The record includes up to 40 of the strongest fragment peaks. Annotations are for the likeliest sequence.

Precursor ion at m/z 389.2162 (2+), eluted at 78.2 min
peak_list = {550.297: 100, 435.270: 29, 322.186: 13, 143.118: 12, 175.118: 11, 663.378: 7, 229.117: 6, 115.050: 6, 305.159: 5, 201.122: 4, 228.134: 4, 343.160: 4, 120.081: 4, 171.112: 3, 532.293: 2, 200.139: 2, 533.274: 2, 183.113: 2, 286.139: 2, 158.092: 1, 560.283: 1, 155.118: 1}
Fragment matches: [(115.05, "b_2+"), (120.08, "immonium F"), (143.12, "internal-GI-CO"), (158.09, "y_1-NH3+"), (171.11, "internal-GI"), (175.12, "y_1+"), (200.14, "a_3+"), (201.12, "internal-ID-CO"), (228.13, "b_3+"), (229.12, "internal-ID"), (286.14, "internal-GID"), (305.16, "y_2-NH3+"), (322.19, "y_2+"), (343.16, "b_4+"), (435.27, "y_3+"), (533.27, "y_4-NH3+"), (550.30, "y_4+"), (663.38, "y_5+")]
Proposed peptides:
#1 GGIDLFR - 0.95
Mods: none
Calculated monoisotopic mass: 776.4181 Da
Precursor mass error: -0.3 ppm
Share of listed intensity explained: 97%
Backbone bonds with an ion: 5 of 6
Precursor neutral mass: 776.418 Da
Order not shown by the fragments: none

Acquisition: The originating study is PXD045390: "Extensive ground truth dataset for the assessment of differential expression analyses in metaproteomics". Proteins were subjected to digestion with trypsin. MS/MS on Orbitrap Exploris 480, fragmentation by HCD.